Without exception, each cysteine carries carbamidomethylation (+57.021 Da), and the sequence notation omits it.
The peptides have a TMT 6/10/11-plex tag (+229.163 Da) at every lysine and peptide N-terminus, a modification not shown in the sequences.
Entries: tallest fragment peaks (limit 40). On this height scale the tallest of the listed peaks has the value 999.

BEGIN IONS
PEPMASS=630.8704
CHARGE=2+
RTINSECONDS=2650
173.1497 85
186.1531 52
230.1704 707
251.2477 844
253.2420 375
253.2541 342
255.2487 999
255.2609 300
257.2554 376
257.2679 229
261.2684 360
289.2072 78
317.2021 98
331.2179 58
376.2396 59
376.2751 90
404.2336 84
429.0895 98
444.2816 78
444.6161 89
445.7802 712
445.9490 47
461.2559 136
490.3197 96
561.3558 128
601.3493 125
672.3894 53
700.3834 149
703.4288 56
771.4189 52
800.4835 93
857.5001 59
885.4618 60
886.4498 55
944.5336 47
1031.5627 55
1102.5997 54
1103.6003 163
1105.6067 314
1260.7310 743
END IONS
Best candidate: SSGPAAANK
How sure: highly likely, 90%
Other candidates: none
Modifications: only the fixed ones; Precursor mass error: +1.8 ppm; Explained intensity: 32%; Bonds covered: 7 of 8; Species: Cyprinodon variegatus; Order not fixed by the main ion series: none
Assignments:
  230.1704 whole tag
  289.2072 a1
  317.2021 b1
  376.2396 a2
  376.2751 y1
  404.2336 b2
  461.2559 b3
  490.3197 y2
  561.3558 y3
  672.3894 a6
  700.3834 b6
  703.4288 y5
  771.4189 b7
  800.4835 y6
  857.5001 y7
  885.4618 b8
  944.5336 y8
  1260.7310 parent

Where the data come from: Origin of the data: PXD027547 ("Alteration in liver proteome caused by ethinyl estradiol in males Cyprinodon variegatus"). The material is from Cyprinodon variegatus. Digestion: trypsin. Spectra were acquired on LTQ Orbitrap Elite.